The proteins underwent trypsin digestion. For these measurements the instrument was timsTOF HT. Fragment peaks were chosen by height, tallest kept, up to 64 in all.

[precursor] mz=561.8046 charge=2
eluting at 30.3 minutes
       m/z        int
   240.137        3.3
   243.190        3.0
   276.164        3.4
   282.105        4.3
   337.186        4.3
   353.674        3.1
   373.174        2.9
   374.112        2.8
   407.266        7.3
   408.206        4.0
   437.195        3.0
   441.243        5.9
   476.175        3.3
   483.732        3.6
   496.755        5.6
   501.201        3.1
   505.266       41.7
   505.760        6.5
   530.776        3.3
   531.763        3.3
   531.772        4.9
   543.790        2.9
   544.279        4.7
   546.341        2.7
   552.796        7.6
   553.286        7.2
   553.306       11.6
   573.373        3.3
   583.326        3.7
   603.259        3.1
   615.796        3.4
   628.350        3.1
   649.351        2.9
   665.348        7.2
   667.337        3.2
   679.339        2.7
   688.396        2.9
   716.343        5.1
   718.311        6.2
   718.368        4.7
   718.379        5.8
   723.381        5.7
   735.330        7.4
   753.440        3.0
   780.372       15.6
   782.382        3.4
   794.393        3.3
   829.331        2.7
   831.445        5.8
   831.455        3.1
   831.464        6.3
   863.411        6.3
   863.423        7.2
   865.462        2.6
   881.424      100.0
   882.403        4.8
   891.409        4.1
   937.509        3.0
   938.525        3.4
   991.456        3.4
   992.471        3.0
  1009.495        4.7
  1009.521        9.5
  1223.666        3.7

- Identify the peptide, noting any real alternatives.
  IKTDEELFK (prob. 0.99)

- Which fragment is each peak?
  [(407.266, "y3 +LFK"), (665.348, "y5 +EE"), (780.372, "y6 +D"), (881.424, "y7 +T"), (1009.521, "y8 +K"), (505.266, "y8^2"), (716.343, "b6"), (863.411, "y7-18"), (496.755, "y8-17^2"), (552.796, "p-18^2"), (553.286, "p-17^2")]